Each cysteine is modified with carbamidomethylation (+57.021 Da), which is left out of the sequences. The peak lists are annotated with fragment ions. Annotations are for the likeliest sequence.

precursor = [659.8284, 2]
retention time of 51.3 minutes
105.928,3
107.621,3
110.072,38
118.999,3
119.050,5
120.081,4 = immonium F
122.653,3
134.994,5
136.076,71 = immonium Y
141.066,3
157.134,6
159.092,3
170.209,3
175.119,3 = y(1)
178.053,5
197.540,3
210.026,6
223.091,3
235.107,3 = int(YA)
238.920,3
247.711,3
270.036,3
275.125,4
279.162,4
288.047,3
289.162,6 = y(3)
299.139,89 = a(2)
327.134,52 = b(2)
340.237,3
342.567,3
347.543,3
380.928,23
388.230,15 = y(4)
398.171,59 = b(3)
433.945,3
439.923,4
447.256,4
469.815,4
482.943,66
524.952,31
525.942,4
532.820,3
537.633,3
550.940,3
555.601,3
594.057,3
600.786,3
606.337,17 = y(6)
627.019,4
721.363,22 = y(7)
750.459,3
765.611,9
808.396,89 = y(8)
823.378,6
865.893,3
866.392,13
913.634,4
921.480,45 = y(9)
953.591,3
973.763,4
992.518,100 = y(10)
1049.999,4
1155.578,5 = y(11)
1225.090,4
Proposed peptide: YYAISDFAVGGR
P(correct): 0.99
Alternative assignments: none
Cleavages seen: 9 of 11
Protein: Laminin subunit gamma-1 (LAMC1, P11047)

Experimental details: Sample species: Homo sapiens. The sample: strain: U2OS; material: cells; method: Q Exactive HF; fraction: F4. Fragmentation by HCD.